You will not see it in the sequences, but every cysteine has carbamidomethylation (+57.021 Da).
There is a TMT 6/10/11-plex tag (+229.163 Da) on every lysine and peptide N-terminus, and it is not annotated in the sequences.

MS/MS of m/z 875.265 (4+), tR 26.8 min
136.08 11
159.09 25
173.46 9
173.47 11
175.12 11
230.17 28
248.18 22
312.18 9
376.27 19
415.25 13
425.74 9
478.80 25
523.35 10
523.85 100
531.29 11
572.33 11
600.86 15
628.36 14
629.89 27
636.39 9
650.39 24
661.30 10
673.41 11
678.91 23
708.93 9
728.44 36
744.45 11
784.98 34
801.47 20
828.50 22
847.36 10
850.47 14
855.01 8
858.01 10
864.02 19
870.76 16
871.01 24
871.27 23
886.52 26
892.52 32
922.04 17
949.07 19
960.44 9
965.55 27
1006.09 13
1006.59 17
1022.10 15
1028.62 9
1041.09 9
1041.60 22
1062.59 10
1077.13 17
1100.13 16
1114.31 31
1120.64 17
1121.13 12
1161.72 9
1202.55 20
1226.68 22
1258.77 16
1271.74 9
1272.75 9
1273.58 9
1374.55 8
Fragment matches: y1 = 376.27, y5^2 = 523.85, y6 = 1161.72, y7 = 1258.77, y7^2 = 629.89, y8^2 = 673.41, y9^2 = 708.93, y10^2 = 744.45, y11^2 = 801.47, y12^2 = 858.01, y13^2 = 886.52, y14^2 = 922.04, y15^2 = 965.55, y16^2 = 1022.10, y18^2 = 1100.13, y21^2 = 1271.74, y24^3 = 1028.62, b2 = 415.25, b5^2 = 478.80, b7^2 = 600.86, b8^2 = 650.39, b9^2 = 678.91, b10^2 = 728.44, b11^2 = 784.98, b12^2 = 828.50, b13^2 = 864.02, b14^2 = 892.52, b15^2 = 949.07, b16^2 = 1006.09, b17^2 = 1041.60, b18^2 = 1077.13, b19^2 = 1120.64, b21^2 = 1226.68, b13-H2O^2 = 855.01, precursor-H2O^4 = 870.76, precursor-NH3^4 = 871.01, intact tag = 230.17, precursor-NH3^4 isotope = 871.27, b16^2 isotope = 1006.59
Rank 1: GQPSKPFVGVLSAGINAASPN[Deamidated]KELAK (prob. 99%)
Modified residues: deamidation on N21
Formula: C147[13C]16H269N35[15N]4O44
Theoretical neutral mass: 3497.0429 Da
Share of listed intensity explained: 73%
Bond coverage: 18 of 25
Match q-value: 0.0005
Source protein: Maltose/maltodextrin-binding periplasmic protein (malE, P0AEX9)
Measured neutral mass: 3497.031 Da
Residues the ladder does not order: G1-Q2, P3-K5, P6-F7, K22-A25

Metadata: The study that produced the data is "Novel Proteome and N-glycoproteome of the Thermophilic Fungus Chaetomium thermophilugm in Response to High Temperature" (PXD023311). The sample was prepared from Thermochaetoides thermophila. Experimental condition: strain: CGMCC 3.17990; material: mycelium; medium: CCM medium; time: 3 days growth; temperature: 30, 50 and 55 °C mixed in one TMT set; fraction: 4. The proteins had been digested by trypsin. The fragmentation method was HCD, and the measurements were made on Q Exactive Plus.